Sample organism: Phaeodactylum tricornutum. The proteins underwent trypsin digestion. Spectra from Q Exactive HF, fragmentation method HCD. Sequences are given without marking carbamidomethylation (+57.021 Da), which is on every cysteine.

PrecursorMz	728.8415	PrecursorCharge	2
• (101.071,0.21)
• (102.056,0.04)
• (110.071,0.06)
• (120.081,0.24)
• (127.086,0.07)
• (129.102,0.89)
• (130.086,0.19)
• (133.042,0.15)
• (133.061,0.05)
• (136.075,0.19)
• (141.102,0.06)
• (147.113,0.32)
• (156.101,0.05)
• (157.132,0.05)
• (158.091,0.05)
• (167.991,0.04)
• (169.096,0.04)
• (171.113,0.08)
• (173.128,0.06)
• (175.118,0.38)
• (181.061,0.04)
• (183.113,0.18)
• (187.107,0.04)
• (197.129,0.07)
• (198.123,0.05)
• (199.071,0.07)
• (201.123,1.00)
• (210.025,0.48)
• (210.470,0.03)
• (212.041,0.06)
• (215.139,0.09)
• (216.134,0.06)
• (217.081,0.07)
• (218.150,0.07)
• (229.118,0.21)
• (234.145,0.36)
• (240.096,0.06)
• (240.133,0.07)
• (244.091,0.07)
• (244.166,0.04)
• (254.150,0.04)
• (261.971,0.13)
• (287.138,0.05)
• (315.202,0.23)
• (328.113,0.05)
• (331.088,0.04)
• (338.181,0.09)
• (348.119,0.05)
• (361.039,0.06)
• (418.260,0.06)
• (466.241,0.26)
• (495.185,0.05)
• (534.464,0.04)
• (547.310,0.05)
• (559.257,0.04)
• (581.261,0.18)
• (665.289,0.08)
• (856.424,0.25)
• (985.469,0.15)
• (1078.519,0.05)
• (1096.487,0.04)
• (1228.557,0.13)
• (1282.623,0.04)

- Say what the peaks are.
  175.118,y1 +R
338.181,y2 +Y
466.241,y3 +Q
581.261,y4 +D
856.424,y6 +KF
985.469,y7 +E
1228.557,y9 +DQ
229.118,b2 +DI
158.091,y1-NH3
1096.487,y8-NH3
201.123,a2
101.071,immonium Q
102.056,immonium E
120.081,immonium F
136.075,immonium Y

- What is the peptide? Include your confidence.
  DIDQEKFDQYR (confidence 0.99)